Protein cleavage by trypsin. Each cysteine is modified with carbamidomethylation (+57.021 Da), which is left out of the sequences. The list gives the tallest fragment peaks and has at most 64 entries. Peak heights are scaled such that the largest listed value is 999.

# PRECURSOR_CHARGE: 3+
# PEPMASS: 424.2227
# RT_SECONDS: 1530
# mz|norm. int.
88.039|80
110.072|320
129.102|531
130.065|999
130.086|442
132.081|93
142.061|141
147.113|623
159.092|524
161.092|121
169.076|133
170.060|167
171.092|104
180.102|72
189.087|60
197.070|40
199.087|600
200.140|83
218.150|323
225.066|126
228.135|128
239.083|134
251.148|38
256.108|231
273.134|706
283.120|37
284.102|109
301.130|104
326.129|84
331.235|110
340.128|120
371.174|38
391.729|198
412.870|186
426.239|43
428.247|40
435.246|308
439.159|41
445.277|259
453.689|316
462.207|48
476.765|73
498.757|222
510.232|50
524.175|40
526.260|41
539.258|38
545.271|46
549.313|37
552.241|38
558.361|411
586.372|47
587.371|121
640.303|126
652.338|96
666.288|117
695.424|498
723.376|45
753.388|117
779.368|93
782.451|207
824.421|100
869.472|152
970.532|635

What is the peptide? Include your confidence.
1) NWTSSHLNLAK (99%)

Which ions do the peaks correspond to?
a2	273.134
y9	970.532
y1	147.113
y1-H2O	129.102
imm W	159.092
y6	695.424
y1-NH3	130.086
y5	558.361
y2	218.150
imm H	110.072
y8 2+	435.246
y4	445.277
y7	782.451
y7 2+	391.729
internal LN	228.135
internal TS-CO	161.092
y3	331.235
b2-NH3	284.102
b2	301.130
y2-H2O	200.140
y9-H2O 2+	476.765
internal TS	189.087
b8-NH3 2+	462.207
y8-H2O 2+	426.239
y4-NH3	428.247
b2-H2O	283.120

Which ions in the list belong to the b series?
b2.

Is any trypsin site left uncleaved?
No site was missed.

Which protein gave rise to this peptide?
beta-galactosidase (SMACR_06980, A0A8S8ZLJ7), residues 792 to 802.

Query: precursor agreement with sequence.
The m/z calculates to 424.2228, so the error is -0.2 ppm.